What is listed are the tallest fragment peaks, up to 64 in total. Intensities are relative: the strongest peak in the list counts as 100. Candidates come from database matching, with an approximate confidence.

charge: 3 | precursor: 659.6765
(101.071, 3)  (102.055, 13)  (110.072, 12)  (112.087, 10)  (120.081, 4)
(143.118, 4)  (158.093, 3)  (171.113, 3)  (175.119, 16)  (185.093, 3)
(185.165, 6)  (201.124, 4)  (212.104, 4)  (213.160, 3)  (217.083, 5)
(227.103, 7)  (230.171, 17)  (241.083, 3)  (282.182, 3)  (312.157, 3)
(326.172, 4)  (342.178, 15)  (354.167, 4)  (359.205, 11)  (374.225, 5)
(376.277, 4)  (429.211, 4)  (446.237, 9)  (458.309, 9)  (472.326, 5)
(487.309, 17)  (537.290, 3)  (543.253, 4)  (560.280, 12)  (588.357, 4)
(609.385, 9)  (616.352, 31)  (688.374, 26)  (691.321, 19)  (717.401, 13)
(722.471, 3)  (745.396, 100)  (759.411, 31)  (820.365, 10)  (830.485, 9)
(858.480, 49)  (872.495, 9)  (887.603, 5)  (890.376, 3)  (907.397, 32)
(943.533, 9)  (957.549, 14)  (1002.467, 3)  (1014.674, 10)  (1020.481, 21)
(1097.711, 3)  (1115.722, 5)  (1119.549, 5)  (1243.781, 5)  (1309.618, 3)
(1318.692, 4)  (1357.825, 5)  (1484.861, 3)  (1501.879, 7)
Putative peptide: (tmt)-SGLEELVLSEMNSPSR (very strong, 99%)
Chemical formula: C80[13C]4H142N21[15N]O30S
Calculated mass: 1976.0087 Da
Explained intensity: 70%
Bonds covered: 13 of 15
Protein match: GRIP1-associated protein 1 (GRIPAP1, Q4V328)
Species: Homo sapiens
Peak annotations: 745.40: b5; 858.48: b6; 907.40: y8; 616.35: b4; 1020.48: y9; 691.32: y6; 230.17: whole tag; 487.31: b3; 175.12: y1; 342.18: y3-NH3; 957.55: b7; 102.06: Imm-E; 717.40: a5; 560.28: y5; 359.21: y3; 112.09: Imm-R-NH3; 820.37: y7; 446.24: y4; 830.49: a6; 185.17: internal-LV-CO; 217.08: internal-SE; 374.23: b2; 1119.55: y10; 588.36: a4; 543.25: y5-NH3; 201.12: internal-LS; 429.21: y4-NH3; 143.12: internal-GL-CO; 171.11: internal-GL; 185.09: internal-SP; 213.16: internal-LV; 158.09: y1-NH3; 890.38: y8-NH3; 1002.47: y9-H2O

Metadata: The sample analysed here came from Homo sapiens. Sample details: strain: iPSC line with NKX2-1 GFP and SFTPC tdTomato reporters; material: iPSC-derived alveolar epithelial type 2 cells; genotype: doxycycline-inducible KRAS G12D in AAVS1; extract: whole proteome; tmt mix: doxycycline vs vehicle. The peptides result from digestion with trypsin. Spectra from Q Exactive HF-X. The peak lists were processed by MaxQuant, which moves fragments of known charge to their 1+ m/z.